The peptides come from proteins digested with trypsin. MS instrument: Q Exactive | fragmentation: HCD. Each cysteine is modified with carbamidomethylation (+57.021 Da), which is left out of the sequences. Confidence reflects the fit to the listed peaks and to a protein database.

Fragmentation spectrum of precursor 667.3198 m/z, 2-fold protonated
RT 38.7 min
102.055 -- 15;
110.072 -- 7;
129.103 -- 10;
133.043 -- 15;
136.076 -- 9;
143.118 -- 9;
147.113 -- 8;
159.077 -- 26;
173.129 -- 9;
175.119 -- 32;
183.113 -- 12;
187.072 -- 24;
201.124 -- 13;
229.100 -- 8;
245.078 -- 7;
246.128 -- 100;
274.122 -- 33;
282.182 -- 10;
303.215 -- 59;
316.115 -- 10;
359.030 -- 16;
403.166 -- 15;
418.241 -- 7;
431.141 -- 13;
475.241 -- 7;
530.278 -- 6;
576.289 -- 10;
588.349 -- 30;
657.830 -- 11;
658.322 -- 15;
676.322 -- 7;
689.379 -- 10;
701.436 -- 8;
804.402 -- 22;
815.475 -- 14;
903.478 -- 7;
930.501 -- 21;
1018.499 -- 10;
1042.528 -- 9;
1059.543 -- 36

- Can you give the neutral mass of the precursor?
  Applying (m/z − 1.00728) × 2 yields 1332.625 Da.

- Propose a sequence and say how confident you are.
  DAEDVDLTHYR
Conf.: high
Other possibilities: none in contention

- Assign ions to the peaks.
  175.119 → y1
159.077 → a2
187.072 → b2
804.402 → y6
102.055 → E immonium
431.141 → b4
1018.499 → y8
689.379 → y5
576.289 → y4
316.115 → b3
136.076 → Y immonium
110.072 → H immonium
475.241 → y3
903.478 → y7
Likely co-fragmented peptide: CLEDNLGIDKR (2+, m/z 666.84): b2 274.122, y2 303.215, b3 403.166, y3 418.241, y5 588.349, y6 701.436, y7 815.475, y8 930.501, y9 1059.543